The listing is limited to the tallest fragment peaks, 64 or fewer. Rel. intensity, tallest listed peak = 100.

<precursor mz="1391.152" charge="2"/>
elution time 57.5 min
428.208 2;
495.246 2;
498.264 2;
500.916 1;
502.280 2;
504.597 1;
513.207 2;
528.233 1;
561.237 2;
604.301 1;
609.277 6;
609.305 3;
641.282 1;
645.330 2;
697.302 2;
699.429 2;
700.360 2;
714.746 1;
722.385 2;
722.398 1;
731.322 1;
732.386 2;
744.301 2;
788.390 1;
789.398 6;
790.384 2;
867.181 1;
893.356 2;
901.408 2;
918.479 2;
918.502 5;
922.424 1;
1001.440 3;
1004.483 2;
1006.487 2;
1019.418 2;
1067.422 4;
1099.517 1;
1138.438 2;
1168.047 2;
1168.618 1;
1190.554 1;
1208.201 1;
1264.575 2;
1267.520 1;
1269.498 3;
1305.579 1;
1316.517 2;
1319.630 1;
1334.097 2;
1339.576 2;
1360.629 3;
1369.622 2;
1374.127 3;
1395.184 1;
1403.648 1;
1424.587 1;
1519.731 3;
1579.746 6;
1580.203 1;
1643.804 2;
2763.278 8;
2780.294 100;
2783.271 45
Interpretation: NNGVC(+57.02)IM(+15.99)DFAEANYTFPVINSNFK (high)
Theoretical neutral mass: 2780.2574 Da
Share of listed intensity explained: 9%
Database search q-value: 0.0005
Stretches of unproven order: N2-F9, A12-F16, P17-V18, S21-K24
Annotation:
495.246	y4
609.305	y5
641.282	b6-NH3
722.385	y6
918.502	y8
1067.422	b9
1190.554	y20-NH3++
1267.520	b11
1334.097	y23++
1643.804	y14

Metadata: The sample was sourced from Chryseobacterium nematophagum. Conditions of this sample: material: culture supernatant (secreted proteins); genotype: wild type; time: overnight culture; extract: TCA precipitation. Proteins were digested with trypsin. Instrument of acquisition: timsTOF HT.